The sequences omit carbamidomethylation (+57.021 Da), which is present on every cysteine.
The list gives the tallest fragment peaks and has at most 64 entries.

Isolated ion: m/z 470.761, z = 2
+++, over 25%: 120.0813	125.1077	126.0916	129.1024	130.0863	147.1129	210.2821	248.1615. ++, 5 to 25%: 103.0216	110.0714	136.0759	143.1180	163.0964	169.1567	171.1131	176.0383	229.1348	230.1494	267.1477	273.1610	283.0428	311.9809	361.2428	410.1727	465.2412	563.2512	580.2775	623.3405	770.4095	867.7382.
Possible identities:
1) [Acetyl]-KFFDITK, 90%
Mods: acetylation on the N-terminus | Formula: C46H69N9O12 | Calculated mass: 939.5066 Da | Cleavages seen: 5 of 6 | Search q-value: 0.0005 | Source protein: Trigger factor (tig, Q0KBK5) | Position in protein: 74-80 | Taxon: Cupriavidus necator
Peak identities:
147.1129: y1
248.1615: y2
361.2428: y3
623.3405: y5
770.4095: y6
171.1131: b1
580.2775: b4
129.1024: y1-H2O
130.0863: y1-NH3
230.1494: y2-H2O
563.2512: b4-NH3
143.1180: a1
410.1727: int FFD
120.0813: F immonium

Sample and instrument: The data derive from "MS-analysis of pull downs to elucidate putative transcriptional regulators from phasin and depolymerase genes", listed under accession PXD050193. Material from Cupriavidus necator H16 was analysed. Recorded for this sample: strain: Re2058/pCB113 (derived from H16); material: promoter pull-down eluate from crude protein extract; medium: mineral salts medium with canola oil and urea; treatment: promoter DNA pull-down. The proteins were cleaved with trypsin. Note that the instrument was Q Exactive HF. The software merged each recognised isotope cluster into one peak at charge 1.